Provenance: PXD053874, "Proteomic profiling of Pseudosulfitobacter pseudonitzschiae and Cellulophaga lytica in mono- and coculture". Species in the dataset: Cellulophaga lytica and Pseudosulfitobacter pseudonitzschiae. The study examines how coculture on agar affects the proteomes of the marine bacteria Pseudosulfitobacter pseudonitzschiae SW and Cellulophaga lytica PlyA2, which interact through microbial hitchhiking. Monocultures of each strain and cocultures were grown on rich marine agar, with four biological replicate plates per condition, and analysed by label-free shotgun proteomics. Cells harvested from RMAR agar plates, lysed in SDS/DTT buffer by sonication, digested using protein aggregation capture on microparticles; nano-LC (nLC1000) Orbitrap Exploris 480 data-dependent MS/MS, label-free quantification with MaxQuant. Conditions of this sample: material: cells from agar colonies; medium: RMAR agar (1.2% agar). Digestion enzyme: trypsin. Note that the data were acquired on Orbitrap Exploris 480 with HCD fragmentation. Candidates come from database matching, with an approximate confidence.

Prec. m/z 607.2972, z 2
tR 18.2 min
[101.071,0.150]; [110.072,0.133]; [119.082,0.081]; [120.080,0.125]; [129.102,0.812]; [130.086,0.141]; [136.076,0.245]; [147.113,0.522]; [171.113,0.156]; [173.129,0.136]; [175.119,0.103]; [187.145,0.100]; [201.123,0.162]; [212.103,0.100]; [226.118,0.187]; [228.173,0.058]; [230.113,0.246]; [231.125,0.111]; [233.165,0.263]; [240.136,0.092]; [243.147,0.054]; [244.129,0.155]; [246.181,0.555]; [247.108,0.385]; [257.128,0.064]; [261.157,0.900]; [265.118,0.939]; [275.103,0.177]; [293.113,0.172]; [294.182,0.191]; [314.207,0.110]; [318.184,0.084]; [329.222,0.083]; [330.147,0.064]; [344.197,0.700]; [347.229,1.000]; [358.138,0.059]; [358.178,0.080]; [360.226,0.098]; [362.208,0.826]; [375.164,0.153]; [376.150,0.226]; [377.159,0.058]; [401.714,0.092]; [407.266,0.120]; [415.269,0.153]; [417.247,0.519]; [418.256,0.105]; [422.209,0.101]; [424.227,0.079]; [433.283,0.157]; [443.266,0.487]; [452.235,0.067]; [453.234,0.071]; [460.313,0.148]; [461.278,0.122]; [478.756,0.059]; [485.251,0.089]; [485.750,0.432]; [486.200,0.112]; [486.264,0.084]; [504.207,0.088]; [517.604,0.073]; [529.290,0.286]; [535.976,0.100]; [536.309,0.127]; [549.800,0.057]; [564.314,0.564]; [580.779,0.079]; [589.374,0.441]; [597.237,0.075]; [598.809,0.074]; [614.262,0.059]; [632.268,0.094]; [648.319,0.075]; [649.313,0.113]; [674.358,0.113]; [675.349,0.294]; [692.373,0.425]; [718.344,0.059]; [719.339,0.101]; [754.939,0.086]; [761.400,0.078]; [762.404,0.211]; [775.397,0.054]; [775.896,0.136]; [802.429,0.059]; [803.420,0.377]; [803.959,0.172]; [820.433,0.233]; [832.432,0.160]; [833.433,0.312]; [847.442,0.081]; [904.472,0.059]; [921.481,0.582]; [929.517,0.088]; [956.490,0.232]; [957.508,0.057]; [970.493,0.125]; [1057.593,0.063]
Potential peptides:
1) EYTQQFGVNK: 99%
Modifications: none; Chemical formula: C54H80N14O18; Theoretical neutral mass: 1212.5775 Da; Bond coverage: 8 of 9; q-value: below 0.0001; Stretches of unproven order: E1-Y2
What each peak is: immonium Q at 101.071, immonium F at 120.080, y1-18 at 129.102, y1-17 at 130.086, immonium Y at 136.076, y1 at 147.113, y2-18 at 243.147, y2-17 at 244.129, y2 at 261.157, a2 at 265.118, b2-18 at 275.103, b2 at 293.113, y3 at 360.226, b3-18 at 376.150, y4 at 417.247, y8-18^2 at 452.235, b4-18 at 504.207, y5 at 564.314, b5-18 at 632.268, y6-17 at 675.349, y6 at 692.373, y7 at 820.433, y8 at 921.481